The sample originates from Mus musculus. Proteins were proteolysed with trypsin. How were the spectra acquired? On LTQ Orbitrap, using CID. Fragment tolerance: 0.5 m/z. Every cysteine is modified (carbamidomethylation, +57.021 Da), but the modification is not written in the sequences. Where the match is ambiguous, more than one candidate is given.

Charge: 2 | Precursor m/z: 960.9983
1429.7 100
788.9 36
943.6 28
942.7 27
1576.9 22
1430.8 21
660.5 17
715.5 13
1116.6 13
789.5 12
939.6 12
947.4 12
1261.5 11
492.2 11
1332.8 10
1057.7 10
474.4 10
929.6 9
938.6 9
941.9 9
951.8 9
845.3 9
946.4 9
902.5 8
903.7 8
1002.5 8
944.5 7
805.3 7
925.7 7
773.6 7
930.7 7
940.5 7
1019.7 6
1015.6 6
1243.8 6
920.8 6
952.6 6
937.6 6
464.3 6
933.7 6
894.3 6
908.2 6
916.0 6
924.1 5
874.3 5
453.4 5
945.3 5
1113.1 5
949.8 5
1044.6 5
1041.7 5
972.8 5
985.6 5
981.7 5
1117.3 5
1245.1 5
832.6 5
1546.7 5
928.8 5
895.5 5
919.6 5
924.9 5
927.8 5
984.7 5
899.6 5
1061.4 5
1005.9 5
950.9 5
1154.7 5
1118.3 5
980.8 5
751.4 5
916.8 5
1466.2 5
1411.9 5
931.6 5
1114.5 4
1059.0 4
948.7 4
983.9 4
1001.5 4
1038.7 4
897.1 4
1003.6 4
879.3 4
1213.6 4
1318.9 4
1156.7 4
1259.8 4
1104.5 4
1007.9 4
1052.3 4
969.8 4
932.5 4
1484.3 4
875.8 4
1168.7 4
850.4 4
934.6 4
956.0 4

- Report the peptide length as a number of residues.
  18 residues long.

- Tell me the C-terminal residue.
  That is lysine (K).

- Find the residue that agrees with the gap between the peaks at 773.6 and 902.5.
  A residue mass of 129.0, that of glutamate (E), matches the observed gap of 128.9.

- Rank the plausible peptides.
    SSGIFPSETLEIGEVVEK | 90%

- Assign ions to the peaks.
  1429.7: y13; 788.9: y14^2+; 1576.9: y14; 1430.8: y13 13C; 660.5: y6; 715.5: y13^2+; 1116.6: y10; 1261.5: b12; 492.2: b5; 1332.8: y12; 474.4: y4; 845.3: y15^2+; 902.5: y8; 805.3: b8; 773.6: y7; 1015.6: y9; 1243.8: b12-H2O; 464.3: a5; 1546.7: b15; 1001.5: b10-H2O

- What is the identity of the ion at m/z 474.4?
  What appears at m/z 474.4 is y4, namely the last 4 residues (VVEK), charge 1+.